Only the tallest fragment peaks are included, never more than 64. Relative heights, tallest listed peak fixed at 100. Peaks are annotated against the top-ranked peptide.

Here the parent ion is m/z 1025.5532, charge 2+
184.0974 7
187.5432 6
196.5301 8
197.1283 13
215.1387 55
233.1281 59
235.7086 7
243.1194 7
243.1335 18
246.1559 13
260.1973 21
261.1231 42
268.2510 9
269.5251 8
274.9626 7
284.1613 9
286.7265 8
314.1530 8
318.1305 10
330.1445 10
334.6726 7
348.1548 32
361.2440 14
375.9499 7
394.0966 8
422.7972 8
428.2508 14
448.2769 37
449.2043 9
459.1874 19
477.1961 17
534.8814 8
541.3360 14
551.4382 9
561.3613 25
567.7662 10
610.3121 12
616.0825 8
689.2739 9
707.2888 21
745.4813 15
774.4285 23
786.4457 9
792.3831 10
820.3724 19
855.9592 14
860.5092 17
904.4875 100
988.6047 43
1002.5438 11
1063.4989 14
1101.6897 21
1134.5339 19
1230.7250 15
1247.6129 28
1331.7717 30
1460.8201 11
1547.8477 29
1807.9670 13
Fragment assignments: 260.1973 is y2; 361.2440 is y3; 448.2769 is y4; 561.3613 is y5; 745.4813 is y7; 860.5092 is y8; 988.6047 is y9; 1101.6897 is y10; 1230.7250 is y11; 1331.7717 is y12; 1460.8201 is y13; 1547.8477 is y14; 774.4285 is y14++; 855.9592 is y15++; 1807.9670 is y16; 904.4875 is y16++; 243.1335 is b2; 820.3724 is b7; 215.1387 is a2; 233.1281 is int PY-CO; 261.1231 is int PY; 318.1305 is int SET; 330.1445 is int PYS-H2O; 348.1548 is int PYS; 428.2508 is int IKDA; 477.1961 is int PYSE; 707.2888 is int PYSETE
Top candidate: EIPYSETEIKDAIISTIK (99%)
Mods: none
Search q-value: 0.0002
Protein's organism: Chlorobaculum tepidum
Residues whose order the peaks leave open: E1-I2, A12-I13, I17-K18

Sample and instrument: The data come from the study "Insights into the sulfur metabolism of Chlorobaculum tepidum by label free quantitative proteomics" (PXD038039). In terms of species, the sample is from Chlorobaculum tepidum TLS. Experimental condition: material: whole cell lysate; time: 20 hours post incubation. enzyme=trypsin. MS2 fragmentation method: HCD.